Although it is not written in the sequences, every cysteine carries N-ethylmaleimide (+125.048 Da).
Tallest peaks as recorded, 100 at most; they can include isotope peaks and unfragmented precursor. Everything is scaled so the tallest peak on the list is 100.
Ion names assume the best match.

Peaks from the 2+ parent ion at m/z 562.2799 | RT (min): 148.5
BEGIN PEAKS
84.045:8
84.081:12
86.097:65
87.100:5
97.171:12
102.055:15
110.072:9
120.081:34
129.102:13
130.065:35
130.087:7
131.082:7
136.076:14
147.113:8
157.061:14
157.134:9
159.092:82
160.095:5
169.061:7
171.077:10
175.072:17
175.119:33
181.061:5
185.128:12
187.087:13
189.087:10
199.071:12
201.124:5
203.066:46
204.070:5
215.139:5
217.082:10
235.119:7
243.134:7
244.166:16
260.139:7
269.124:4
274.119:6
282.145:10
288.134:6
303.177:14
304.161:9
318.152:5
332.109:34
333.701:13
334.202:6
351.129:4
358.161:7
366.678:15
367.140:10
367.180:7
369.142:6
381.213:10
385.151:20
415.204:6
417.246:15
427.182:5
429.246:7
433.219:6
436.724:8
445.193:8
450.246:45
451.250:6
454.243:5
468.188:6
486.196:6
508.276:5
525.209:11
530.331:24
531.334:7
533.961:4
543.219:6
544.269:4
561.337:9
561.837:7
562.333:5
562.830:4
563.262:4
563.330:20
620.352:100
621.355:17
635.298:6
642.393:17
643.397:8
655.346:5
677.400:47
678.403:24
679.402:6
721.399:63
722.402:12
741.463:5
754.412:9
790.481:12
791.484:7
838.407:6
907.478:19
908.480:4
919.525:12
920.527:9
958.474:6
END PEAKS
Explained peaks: 84.045: imm. E-H2O; 86.097: imm. L/I; 87.100: imm. L/I isotope; 102.055: a1; 120.081: imm. F; 159.092: imm. W; 160.095: imm. W isotope; 175.119: y1; 189.087: a2; 199.071: b2-H2O; 217.082: b2; 260.139: int WT-CO; 274.119: int SW; 288.134: int WT; 303.177: y2; 385.151: b3-H2O; 433.219: y3-NH3; 450.246: y3; 451.250: y3 isotope; 454.243: y7++; 486.196: b4-H2O; 543.219: b5-H2O; 620.352: y5; 621.355: y5 isotope; 721.399: y6; 722.402: y6 isotope; 907.478: y7; 908.480: y7 isotope
ID: ESWTGLFQR - near certain, 99%
PTMs: none
Chemical formula: C51H74N14O15
Monoisotopic mass: 1122.5458 Da
Error: -0.5 ppm
Taxon: Drosophila melanogaster
Measured neutral mass: 1122.545 Da
Residues whose order the peaks leave open: E1-S2, G5-L6
Probable co-eluting peptide: SDELFLIER [z=2] - 203.066: b2; 304.161: y2; 332.109: b3; 417.246: y3; 445.193: b4; 530.331: y4; 677.400: y5; 790.481: y6; 919.525: y7

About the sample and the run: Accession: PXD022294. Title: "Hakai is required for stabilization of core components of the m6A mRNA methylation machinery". The specimen is from Drosophila melanogaster. Sample conditions: strain: S2R+; material: cells; genotype: control knockdown (lacZ dsRNA). Proteins were cut into peptides with trypsin. These are HCD spectra acquired on Q Exactive Plus.